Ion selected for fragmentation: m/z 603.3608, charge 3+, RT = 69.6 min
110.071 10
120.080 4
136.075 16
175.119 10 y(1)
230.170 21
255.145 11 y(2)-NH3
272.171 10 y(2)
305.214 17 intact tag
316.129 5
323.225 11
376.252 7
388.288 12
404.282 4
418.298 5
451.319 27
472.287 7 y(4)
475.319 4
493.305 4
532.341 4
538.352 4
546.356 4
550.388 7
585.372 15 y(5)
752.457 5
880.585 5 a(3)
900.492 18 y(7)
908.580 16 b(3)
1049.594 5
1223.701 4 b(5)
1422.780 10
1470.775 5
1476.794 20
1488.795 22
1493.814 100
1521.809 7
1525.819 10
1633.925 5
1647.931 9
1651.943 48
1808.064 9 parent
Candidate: (+304.21)-GNK(+304.21)PW(+31.99)ISLPR
Estimated confidence: 0.90
Precursor mass error: +0.2 ppm | Bond coverage: 5 of 9 | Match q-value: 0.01 | Neutral mass: 1807.061 Da | Order taken from the database: G1-K3, P4-W5, S7-L8

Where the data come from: organism=Mus musculus. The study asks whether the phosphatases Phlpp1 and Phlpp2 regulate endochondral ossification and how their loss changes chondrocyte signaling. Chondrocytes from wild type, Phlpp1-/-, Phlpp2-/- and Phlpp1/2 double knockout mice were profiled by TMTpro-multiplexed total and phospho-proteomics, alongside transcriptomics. Recorded for this sample: material: chondrocytes; extract: total protein (unenriched); fraction: 05. Digestion protease: trypsin. MS instrument: Orbitrap Fusion Lumos.